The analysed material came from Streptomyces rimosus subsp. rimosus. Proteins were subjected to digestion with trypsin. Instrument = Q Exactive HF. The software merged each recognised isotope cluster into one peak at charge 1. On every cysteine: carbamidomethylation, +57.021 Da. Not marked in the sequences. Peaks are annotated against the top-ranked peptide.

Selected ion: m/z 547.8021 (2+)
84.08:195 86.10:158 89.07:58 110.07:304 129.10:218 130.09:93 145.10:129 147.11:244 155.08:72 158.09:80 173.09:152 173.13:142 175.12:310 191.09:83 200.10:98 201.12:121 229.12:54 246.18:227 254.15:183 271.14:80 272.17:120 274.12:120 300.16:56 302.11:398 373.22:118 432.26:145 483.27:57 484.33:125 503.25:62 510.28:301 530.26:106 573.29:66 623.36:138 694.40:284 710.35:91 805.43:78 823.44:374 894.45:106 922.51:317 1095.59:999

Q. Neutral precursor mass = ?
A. The m/z less the proton mass (1.00728), all multiplied by 2, is 1093.590 Da.

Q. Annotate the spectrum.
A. 175.12 is y1 +R; 272.17 is y2 +P; 373.22 is y3 +T; 510.28 is y4 +H; 623.36 is y5 +L; 694.40 is y6 +A; 922.51 is y8 +VE; 173.09 is b2 +AT; 823.44 is b8; 158.09 is y1-17; 155.08 is b2-18; 254.15 is b3-18; 805.43 is b8-18; 145.10 is a2; 173.13 is int TV-28; 201.12 is int TV; 229.12 is int VE; 300.16 is int VEA; 86.10 is Imm-L/I; 110.07 is Imm-H

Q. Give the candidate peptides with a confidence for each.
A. ATVEALHTPR
Estimated confidence: 99%